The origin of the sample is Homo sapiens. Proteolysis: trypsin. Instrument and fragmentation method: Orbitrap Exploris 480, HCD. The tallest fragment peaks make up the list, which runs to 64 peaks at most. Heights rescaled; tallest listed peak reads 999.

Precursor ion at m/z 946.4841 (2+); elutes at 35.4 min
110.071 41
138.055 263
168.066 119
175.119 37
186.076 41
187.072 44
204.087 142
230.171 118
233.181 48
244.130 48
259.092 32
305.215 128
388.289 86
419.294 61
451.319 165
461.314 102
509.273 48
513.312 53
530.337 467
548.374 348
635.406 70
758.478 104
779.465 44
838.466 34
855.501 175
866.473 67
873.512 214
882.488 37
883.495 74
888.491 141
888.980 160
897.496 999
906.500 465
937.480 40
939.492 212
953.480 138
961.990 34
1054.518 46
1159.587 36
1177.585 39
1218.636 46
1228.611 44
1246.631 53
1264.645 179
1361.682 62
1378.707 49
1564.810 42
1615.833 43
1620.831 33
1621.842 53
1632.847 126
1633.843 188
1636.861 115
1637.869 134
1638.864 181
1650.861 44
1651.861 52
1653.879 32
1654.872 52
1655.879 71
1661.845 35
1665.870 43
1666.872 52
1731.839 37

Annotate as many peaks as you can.
451.319 (y1), 548.374 (y2), 635.406 (y3), 779.465 (y5), 939.492 (y6), 1054.518 (y7), 1264.645 (y9), 461.314 (b1), 838.466 (b4), 953.480 (b5), 530.337 (b2-H3PO4), 855.501 (b5-H3PO4), 1159.587 (b8-H3PO4), 1246.631 (b9-H3PO4), 897.496 (parent-H3PO4^2), 937.480 (parent-H2O^2), 305.215 (tag ion)

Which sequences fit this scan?
(+304.21)-RS(+79.97)PLDC(+57.02)GSSPK(+304.21)
Assignment confidence: 0.99

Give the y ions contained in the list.
y1, y2, y3, y5, y6, y7 and y9.

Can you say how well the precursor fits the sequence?
The calculated m/z equals 946.4833; accordingly, the error equals +0.9 ppm.